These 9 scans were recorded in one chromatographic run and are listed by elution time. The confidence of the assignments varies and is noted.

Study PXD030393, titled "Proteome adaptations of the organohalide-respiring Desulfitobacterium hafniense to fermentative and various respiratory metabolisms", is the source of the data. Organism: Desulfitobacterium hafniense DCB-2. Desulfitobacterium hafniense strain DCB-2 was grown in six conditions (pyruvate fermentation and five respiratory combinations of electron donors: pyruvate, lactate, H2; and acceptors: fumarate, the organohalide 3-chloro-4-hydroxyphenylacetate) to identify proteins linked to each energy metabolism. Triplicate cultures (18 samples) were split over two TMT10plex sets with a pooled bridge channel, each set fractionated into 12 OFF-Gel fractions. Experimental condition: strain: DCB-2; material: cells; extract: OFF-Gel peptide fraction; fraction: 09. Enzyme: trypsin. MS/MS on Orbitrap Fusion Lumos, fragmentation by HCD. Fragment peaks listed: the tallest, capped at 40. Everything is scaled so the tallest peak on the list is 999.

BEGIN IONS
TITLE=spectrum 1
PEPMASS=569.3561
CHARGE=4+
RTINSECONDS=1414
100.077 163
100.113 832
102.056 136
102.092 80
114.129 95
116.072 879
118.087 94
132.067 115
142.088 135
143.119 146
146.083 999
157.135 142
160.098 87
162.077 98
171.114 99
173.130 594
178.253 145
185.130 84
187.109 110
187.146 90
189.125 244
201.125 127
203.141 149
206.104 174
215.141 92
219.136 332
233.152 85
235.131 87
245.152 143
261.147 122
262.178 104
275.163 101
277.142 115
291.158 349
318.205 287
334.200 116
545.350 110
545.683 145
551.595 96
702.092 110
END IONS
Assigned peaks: none
Rank 1: unassigned

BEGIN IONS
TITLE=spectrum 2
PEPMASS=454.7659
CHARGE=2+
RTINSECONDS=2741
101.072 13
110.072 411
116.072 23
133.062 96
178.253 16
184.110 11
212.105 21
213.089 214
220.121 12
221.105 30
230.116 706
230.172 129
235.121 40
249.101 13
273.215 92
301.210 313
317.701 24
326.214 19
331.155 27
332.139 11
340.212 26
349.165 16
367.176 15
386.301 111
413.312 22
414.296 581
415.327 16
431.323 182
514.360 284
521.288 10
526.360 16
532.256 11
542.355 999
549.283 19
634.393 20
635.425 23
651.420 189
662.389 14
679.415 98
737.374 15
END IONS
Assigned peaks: none
Rank 1: unassigned

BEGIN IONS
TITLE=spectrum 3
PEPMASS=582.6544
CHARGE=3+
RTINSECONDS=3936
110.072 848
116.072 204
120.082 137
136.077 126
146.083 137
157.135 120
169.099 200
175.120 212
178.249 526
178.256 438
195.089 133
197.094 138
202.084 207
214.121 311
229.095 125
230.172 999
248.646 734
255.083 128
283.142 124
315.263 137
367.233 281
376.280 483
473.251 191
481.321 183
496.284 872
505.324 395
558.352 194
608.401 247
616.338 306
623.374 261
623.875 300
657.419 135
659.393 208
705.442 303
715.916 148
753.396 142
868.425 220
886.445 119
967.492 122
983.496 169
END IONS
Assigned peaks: none
Rank 1: unidentified

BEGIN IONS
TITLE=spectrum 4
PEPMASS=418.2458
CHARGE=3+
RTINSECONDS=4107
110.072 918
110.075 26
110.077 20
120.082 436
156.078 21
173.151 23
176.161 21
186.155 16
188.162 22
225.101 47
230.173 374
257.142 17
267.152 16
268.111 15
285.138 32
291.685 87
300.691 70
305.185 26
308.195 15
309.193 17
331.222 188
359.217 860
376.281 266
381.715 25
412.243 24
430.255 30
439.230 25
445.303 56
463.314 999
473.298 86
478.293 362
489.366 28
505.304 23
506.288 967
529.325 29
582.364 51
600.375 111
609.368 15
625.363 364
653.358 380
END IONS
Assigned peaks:
m/z 376.281: y1+
m/z 463.314: y2+
m/z 412.243: y5++
m/z 359.217: b1+
m/z 430.255: b2+
m/z 439.230: b6++
m/z 445.303: y2-H2O+
m/z 331.222: a1+
m/z 230.173: whole tag
Rank 1: [+229.1629]-EAGRM[+15.9949]SK[+229.1629] - weak

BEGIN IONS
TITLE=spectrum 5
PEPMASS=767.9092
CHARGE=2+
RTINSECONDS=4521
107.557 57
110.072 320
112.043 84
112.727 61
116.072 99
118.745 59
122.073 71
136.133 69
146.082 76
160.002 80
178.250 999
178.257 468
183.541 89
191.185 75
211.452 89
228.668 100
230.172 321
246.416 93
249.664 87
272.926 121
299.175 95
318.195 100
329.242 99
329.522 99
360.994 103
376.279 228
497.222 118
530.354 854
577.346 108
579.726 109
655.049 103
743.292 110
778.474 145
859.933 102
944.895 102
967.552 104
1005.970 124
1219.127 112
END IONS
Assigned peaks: none
Rank 1: no peptide assigned

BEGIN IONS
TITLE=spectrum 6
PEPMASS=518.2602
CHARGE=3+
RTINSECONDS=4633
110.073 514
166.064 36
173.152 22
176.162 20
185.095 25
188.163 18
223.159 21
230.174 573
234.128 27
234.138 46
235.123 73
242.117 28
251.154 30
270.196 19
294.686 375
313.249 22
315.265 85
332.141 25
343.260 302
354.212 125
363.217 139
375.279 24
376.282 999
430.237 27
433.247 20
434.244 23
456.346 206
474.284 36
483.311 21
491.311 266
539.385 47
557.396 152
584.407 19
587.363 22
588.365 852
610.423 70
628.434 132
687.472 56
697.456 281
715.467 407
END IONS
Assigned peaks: none
Rank 1: none found

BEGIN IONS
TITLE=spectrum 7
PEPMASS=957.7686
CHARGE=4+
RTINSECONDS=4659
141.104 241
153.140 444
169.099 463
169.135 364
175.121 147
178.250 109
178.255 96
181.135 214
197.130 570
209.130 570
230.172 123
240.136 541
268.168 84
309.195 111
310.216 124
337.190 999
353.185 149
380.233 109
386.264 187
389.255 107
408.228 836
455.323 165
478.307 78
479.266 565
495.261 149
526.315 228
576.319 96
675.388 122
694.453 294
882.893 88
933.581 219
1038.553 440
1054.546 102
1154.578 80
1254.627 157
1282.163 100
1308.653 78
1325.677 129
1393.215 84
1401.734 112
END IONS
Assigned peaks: none
Rank 1: no confident match

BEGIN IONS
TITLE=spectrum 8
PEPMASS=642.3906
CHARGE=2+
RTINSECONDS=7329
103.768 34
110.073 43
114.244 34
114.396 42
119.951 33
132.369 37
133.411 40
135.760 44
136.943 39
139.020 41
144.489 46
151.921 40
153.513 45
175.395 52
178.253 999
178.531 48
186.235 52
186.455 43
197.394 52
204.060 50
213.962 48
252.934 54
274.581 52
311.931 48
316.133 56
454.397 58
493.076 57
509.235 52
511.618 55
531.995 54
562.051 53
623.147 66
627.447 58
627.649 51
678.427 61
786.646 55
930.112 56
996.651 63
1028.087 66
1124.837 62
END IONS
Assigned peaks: none
Rank 1: unidentified

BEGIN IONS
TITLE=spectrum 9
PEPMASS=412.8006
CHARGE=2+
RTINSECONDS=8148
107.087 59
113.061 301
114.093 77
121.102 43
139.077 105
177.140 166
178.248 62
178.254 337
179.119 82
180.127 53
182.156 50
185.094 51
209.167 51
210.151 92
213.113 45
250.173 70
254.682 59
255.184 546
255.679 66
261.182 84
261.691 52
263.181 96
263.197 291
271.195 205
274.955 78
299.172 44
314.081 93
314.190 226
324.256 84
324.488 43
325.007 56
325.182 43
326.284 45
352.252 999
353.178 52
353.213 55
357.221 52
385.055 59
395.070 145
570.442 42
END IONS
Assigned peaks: none
Rank 1: no confident match